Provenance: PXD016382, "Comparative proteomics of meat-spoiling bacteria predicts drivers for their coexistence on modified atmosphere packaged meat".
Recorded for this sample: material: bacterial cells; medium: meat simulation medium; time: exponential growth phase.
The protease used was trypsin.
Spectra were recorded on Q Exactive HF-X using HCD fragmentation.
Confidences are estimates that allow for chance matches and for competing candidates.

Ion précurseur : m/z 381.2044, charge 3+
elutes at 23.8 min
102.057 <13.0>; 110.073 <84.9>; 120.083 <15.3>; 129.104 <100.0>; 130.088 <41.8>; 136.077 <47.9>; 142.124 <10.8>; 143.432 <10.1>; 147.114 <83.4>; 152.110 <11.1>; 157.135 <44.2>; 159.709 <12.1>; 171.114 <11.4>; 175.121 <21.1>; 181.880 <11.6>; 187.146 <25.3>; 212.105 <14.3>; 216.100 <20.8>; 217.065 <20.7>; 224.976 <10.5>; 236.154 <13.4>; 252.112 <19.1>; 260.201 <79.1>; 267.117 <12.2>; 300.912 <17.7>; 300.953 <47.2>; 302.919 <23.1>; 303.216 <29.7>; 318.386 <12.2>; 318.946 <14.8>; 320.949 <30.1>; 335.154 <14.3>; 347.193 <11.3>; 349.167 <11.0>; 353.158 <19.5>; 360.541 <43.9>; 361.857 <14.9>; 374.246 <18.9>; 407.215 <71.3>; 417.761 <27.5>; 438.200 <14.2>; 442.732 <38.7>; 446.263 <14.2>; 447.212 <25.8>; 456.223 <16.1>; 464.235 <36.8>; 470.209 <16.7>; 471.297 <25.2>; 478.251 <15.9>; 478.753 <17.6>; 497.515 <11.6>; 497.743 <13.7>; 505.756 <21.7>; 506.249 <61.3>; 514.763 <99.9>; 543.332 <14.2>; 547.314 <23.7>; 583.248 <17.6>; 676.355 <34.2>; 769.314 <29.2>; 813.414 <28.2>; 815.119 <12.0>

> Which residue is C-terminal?
The residue is lysine (K).

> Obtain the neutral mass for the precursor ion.
From (m/z − 1.00728) × 3 we get 1140.591 Da.

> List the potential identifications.
LTNHETGEIK, high

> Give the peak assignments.
147.114 [y1]; 260.201 [y2]; 446.263 [y4]; 547.314 [y5]; 676.355 [y6]; 813.414 [y7]; 407.215 [y7++]; 464.235 [y8++]; 514.763 [y9++]; 129.104 [y1-H2O]; 130.088 [y1-NH3]; 505.756 [y9-H2O++]; 506.249 [y9-NH3++]; 187.146 [a2]; 216.100 [int(TN)]; 252.112 [int(NH)]; 353.158 [int(TNH)]; 102.057 [imm(E)]; 110.073 [imm(H)]

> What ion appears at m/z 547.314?
m/z 547.314 is labelled y5, which refers to the last 5 residues (TGEIK), charge 1+.

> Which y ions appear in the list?
y1, y2, y4, y5, y6, y7, y8 and y9.